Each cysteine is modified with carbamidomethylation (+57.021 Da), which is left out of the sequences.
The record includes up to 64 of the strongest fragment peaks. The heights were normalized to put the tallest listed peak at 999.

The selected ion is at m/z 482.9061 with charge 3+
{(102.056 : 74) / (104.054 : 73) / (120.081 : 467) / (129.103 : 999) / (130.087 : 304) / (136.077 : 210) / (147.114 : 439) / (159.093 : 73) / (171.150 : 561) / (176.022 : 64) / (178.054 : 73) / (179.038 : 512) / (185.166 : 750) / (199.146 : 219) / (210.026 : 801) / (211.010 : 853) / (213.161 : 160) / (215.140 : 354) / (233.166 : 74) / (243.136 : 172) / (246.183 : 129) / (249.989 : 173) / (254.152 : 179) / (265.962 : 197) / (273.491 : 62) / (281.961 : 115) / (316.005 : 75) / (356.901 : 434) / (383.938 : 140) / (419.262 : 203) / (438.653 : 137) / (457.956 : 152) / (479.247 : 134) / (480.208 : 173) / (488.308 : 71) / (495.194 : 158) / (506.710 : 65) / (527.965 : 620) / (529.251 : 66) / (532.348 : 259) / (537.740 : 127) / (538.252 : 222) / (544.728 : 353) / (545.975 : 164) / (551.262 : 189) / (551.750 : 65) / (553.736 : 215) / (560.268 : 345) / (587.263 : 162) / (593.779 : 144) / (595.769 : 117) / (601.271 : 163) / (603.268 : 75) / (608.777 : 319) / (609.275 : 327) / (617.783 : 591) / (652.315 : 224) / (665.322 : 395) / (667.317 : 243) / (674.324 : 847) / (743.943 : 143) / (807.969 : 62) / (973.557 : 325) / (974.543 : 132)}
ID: VLDTTIYDEIVK + a calcium ion in place of two protons (+37.947 Da) (site open), 0.90
Observed mass: 1445.696 Da
Assigned peaks:
{(102.056 : 74) E immonium / (104.054 : 73) unknown / (120.081 : 467) unknown / (129.103 : 999) y1-H2O / (130.087 : 304) y1-NH3 / (136.077 : 210) Y immonium / (147.114 : 439) y1 / (159.093 : 73) unknown / (171.150 : 561) unknown / (176.022 : 64) unknown / (178.054 : 73) unknown / (179.038 : 512) unknown / (185.166 : 750) a2 / (199.146 : 219) unknown / (210.026 : 801) unknown / (211.010 : 853) unknown / (213.161 : 160) b2 / (215.140 : 354) unknown / (233.166 : 74) unknown / (243.136 : 172) unknown / (246.183 : 129) y2 / (249.989 : 173) unknown / (254.152 : 179) unknown / (265.962 : 197) unknown / (273.491 : 62) unknown / (281.961 : 115) unknown / (316.005 : 75) unknown / (356.901 : 434) unknown / (383.938 : 140) unknown / (419.262 : 203) unknown / (438.653 : 137) unknown / (457.956 : 152) unknown / (479.247 : 134) unknown / (480.208 : 173) unknown / (488.308 : 71) y4 / (495.194 : 158) unknown / (506.710 : 65) unknown / (527.965 : 620) unknown / (529.251 : 66) unknown / (532.348 : 259) unknown / (537.740 : 127) unknown / (538.252 : 222) unknown / (544.728 : 353) unknown / (545.975 : 164) unknown / (551.262 : 189) y9-H2O++ / (551.750 : 65) y9-NH3++ / (553.736 : 215) unknown / (560.268 : 345) y9++ / (587.263 : 162) unknown / (593.779 : 144) unknown / (595.769 : 117) unknown / (601.271 : 163) unknown / (603.268 : 75) unknown / (608.777 : 319) y10-H2O++ / (609.275 : 327) y10-NH3++ / (617.783 : 591) y10++ / (652.315 : 224) unknown / (665.322 : 395) y11-H2O++ / (667.317 : 243) unknown / (674.324 : 847) y11++ / (743.943 : 143) unknown / (807.969 : 62) unknown / (973.557 : 325) unknown / (974.543 : 132) unknown}

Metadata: Digestion: trypsin. Spectrometer: Q Exactive.